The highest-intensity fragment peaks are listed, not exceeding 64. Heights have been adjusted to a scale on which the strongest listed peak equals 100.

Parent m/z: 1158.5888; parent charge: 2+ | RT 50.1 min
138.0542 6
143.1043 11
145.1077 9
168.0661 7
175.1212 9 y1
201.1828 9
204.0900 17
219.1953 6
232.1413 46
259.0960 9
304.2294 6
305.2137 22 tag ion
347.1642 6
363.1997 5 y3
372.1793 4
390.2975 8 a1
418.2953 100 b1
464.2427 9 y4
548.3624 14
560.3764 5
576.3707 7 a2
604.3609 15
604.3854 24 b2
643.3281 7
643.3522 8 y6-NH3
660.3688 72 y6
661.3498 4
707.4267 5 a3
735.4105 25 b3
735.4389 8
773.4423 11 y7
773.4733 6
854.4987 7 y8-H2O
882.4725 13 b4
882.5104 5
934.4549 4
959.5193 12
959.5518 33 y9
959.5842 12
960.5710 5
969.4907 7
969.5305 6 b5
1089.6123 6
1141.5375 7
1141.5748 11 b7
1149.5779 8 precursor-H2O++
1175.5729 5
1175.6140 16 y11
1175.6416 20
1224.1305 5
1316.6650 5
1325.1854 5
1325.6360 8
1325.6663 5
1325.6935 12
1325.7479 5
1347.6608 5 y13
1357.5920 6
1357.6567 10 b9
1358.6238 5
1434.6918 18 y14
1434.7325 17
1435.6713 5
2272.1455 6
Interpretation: (+304.21)-IWMFSGDTDSVIPVTSTR
Match probability: 0.50
Also possible: (+304.21)-IWMFSGDTDSVLPVTSTR (0.50)
Mass alone cannot separate the I and L versions.
Neutral mass: 2315.163 Da

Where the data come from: The sample was sourced from Arachis hypogaea. Sample details: run type: fraction series; material: shell; extract: high-pH reversed-phase peptide fraction; itraq channels: mixed treatment conditions. Protease used: trypsin. The measurements were made on TripleTOF 5600.